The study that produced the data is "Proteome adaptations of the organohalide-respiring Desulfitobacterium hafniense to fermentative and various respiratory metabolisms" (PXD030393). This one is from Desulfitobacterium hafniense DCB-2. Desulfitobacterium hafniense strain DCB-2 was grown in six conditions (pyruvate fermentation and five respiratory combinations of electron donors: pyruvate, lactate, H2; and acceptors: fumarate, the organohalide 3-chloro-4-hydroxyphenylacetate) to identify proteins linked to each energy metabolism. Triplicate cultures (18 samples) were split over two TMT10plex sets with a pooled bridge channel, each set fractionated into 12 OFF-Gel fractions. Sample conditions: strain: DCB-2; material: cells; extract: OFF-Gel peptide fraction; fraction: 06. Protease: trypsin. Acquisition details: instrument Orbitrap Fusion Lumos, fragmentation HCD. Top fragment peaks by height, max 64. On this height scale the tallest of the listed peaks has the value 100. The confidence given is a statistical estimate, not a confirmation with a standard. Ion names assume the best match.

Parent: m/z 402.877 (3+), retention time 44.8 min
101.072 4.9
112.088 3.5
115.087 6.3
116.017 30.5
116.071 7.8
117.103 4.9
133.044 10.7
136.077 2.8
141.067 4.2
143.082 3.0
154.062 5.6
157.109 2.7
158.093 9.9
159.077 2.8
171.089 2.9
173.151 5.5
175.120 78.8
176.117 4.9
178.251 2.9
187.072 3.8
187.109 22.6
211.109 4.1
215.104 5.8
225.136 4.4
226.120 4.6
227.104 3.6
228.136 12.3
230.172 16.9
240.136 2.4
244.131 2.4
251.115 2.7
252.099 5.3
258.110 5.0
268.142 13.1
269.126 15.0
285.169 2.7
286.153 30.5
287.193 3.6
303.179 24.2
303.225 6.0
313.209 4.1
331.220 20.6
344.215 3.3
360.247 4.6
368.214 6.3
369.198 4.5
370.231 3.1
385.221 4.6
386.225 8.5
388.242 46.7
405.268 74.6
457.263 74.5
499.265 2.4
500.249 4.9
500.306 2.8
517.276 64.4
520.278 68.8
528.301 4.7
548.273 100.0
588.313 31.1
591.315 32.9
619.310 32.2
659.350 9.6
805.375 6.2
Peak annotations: y(1) +R 175.12; y(2) +Q 303.18; y(4) +DV 517.28; y(5) +A 588.31; y(6) +A 659.35; b(1) +(tmt)-T 331.22; b(2) +G 388.24; b(3) +C(cam) 548.27; b(4) +A 619.31; b(6) +AD 805.38; y(1)-H2O 157.11; y(1)-NH3 158.09; y(2)-H2O 285.17; y(2)-NH3 286.15; y(3)-NH3 385.22; y(4)-H2O 499.27; y(4)-NH3 500.25; b(2)-H2O 370.23; a(1) 303.23; a(2) 360.25; a(3) 520.28; a(4) 591.32; int. AA-CO 115.09; int. AA 143.08; int. AD-CO 159.08; int. AD 187.07; int. DV-CO 187.11; int. DV 215.10; int. VQ 228.14; int. AAD 258.11; imm Q 101.07; imm R-NH3 112.09; imm C(cam) 133.04; intact tag 230.17
Top candidate: (tmt)-TGC(cam)AADVQR
Confidence: 99%
Modified residues: a TMT 6/10/11-plex tag on the N-terminus and carbamidomethylation on C3 | Molecular formula: C45[13C]4H84N15[15N]O17S | Monoisotopic mass: 1205.6026 Da | Protein's organism: Desulfitobacterium hafniense | Order not fixed by the main ion series: none